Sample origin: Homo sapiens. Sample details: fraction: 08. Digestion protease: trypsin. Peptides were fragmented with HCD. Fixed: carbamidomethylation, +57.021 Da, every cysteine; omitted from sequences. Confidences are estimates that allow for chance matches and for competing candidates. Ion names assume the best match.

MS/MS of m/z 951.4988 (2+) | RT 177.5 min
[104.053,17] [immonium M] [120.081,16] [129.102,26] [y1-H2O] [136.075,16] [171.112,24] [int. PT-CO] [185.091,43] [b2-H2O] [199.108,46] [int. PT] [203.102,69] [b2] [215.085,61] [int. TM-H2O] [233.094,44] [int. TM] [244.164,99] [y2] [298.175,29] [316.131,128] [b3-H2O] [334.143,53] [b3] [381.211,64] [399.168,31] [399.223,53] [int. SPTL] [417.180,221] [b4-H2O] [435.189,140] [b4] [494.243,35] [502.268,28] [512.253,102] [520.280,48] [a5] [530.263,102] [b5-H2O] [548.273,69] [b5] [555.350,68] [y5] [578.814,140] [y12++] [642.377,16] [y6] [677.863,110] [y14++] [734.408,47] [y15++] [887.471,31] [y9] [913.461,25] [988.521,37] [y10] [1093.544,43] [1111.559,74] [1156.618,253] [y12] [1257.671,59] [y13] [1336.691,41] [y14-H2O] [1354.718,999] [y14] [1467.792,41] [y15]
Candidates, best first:
1. TTMTLPTPATSGTSPTLPK - very high
Mods: none | Mass error: +0.8 ppm | Intensity explained: 87% | Bond coverage: 11 of 18 | Source protein: Mucin-6 (MUC6, Q6W4X9) | Position in protein: 1327-1345 | Species: Homo sapiens